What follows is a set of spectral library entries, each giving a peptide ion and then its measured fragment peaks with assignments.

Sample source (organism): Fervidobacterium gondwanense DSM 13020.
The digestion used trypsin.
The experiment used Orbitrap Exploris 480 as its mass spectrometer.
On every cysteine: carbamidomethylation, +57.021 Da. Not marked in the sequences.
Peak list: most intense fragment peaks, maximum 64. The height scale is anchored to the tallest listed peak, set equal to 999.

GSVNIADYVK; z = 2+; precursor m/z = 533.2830
129.101	81	y1-18
136.075	79	imm. Y
147.113	95	y1
178.052	57	?
204.136	71	?
226.118	127	b3-18
226.530	165	?
226.561	999	?
246.184	81	y2
301.105	71	?
595.310	211	y5
708.394	123	y6
822.443	188	y7
Estimated probability: 0.99